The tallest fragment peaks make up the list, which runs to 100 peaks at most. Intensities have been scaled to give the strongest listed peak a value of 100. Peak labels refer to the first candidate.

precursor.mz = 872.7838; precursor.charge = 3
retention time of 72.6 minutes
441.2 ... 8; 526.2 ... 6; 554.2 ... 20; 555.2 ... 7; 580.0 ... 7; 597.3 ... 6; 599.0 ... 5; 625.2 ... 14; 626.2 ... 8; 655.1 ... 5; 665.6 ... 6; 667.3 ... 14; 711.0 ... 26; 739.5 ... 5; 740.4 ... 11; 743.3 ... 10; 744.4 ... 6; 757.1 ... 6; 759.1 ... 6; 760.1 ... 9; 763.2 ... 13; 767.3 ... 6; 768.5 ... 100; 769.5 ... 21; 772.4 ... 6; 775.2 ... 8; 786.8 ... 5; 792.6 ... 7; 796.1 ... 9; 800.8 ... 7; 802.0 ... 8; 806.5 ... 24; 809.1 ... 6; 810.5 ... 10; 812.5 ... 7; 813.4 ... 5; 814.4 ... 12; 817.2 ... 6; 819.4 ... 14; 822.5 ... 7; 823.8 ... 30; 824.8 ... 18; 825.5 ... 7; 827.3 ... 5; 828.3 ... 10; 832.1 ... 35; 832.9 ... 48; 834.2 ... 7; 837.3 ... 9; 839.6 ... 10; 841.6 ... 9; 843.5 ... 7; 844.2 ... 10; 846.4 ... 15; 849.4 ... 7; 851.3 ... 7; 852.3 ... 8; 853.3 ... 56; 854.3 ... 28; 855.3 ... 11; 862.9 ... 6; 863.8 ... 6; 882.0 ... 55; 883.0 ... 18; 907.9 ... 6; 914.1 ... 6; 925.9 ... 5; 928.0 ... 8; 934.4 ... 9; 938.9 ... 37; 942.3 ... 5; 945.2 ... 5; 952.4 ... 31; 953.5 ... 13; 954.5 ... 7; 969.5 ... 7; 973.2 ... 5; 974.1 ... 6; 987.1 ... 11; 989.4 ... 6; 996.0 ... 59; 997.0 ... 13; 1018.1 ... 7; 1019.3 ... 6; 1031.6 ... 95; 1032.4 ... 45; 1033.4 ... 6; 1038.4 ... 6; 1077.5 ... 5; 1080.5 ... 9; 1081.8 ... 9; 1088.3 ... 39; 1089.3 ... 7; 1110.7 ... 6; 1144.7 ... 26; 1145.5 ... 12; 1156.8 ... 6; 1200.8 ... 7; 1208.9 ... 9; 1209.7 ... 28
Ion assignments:
| m/z | ion |
|---|---|
| 768.5 | y13^2+ |
| 1031.6 | y18^2+ |
| 996.0 | y17^2+ |
| 853.3 | b8 |
| 882.0 | y15^2+ |
| 1088.3 | y19^2+ |
| 938.9 | y16^2+ |
| 832.1 | y14^2+ |
| 952.4 | b9 |
| 854.3 | b8 isotope |
| 711.0 | y12^2+ |
| 1144.7 | y20^2+ |
| 806.5 | b15^2+ or y21^3+ |
| 554.2 | b5 |
| 667.3 | y11^2+ |
| 625.2 | b6 |
| 953.5 | b9 isotope |
| 740.4 | b7 |
| 839.6 | y22^3+ |
| 934.4 | b9-H2O |
| 1080.5 | b10 |
| 1208.9 | y21^2+ |
| 441.2 | b4 |
| 555.2 | b5 isotope |
Best candidate: VVELLADIVQN[+0.9840]SSLEDSQIEKER isolated at M+1, probability 0.85
Modified residues: deamidation on N11
Formula: C111H187N29O43
Intensity explained: 51%
Order not shown by the fragments: S13-R23

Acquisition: The proteins had been digested by trypsin. Note that fragmentation was by CID. Fragment tolerance: 0.5 m/z.